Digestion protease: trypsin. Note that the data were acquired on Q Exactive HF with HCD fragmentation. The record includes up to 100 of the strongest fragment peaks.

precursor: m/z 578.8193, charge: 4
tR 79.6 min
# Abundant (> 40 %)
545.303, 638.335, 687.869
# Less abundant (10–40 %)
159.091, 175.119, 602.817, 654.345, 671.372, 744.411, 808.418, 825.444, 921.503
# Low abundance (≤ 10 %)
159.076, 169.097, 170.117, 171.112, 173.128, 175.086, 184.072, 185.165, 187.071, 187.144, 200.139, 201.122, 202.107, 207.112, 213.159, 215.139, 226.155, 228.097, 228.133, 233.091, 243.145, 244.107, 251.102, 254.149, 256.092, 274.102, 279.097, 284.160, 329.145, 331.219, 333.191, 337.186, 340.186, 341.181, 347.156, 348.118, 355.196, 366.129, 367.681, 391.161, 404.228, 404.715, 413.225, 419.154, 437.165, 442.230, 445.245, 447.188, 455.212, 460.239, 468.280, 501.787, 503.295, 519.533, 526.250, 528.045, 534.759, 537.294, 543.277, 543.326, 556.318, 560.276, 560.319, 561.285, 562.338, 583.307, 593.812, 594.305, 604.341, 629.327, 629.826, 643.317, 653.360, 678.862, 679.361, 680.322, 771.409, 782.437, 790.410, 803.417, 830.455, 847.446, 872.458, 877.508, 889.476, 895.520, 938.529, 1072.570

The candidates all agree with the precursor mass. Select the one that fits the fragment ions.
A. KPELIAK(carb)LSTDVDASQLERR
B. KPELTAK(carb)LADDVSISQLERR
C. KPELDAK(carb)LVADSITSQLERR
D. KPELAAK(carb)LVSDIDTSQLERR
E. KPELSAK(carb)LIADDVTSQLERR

C, sequence KPELDAK(carb)LVADSITSQLERR.

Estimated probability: 0.90
Assignments:
159.076  int DA-CO
169.097  b3-H2O++
171.112  int VA
173.128  int SI-CO
175.119  y1
185.165  int LV-CO
187.071  int DA
187.144  int IT-CO
201.122  int SI
213.159  int LV
215.139  int IT
226.155  b2
243.145  int AK(carb)
256.092  int ADS-H2O
274.102  int ADS
331.219  y2
337.186  b3-H2O
340.186  int PEL
355.196  b3
404.715  b7-NH3++
413.225  b7++
445.245  y7++
455.212  int PELD
468.280  b4
501.787  y8++
526.250  int PELDA
545.303  y9++
556.318  y4-NH3
583.307  b5
593.812  y10-H2O++
594.305  y10-NH3++
602.817  y10++
629.327  y11-H2O++
629.826  y11-NH3++
638.335  y11++
653.360  y17+++
654.345  b6
678.862  y12-H2O++
679.361  y12-NH3++
687.869  y12++
744.411  y13++
771.409  y6-NH3
808.418  b7-NH3
825.444  b7
872.458  y7-NH3
889.476  y7
921.503  b8-NH3
938.529  b8
1072.570  y9-NH3